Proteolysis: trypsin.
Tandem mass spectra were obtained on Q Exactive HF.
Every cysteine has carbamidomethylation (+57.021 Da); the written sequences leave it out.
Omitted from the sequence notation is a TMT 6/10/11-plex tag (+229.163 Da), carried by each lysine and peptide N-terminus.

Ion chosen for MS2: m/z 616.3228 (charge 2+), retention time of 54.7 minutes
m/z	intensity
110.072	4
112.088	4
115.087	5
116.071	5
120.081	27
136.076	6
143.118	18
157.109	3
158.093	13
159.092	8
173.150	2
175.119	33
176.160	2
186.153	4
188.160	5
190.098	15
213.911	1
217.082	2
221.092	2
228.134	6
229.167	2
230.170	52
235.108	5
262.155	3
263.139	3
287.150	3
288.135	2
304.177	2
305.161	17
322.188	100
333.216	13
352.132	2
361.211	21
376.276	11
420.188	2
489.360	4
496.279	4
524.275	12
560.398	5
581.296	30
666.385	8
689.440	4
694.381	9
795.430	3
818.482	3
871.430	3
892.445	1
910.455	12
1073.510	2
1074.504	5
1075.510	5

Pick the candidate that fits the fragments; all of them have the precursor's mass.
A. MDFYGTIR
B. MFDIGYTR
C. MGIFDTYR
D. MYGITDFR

Option D: MYGITDFR.

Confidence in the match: 0.99
Interpreted peaks: 175.119 = y1, 322.188 = y2, 871.430 = y7, 361.211 = b1, 524.275 = b2, 581.296 = b3, 694.381 = b4, 795.430 = b5, 910.455 = b6, 157.109 = y1-H2O, 158.093 = y1-NH3, 304.177 = y2-H2O, 305.161 = y2-NH3, 420.188 = y3-NH3, 892.445 = b6-H2O, 333.216 = a1, 496.279 = a2, 666.385 = a4, 217.082 = internal TD, 221.092 = internal YG, 112.088 = R-NH3 immonium, 120.081 = F immonium, 136.076 = Y immonium, 230.170 = intact tag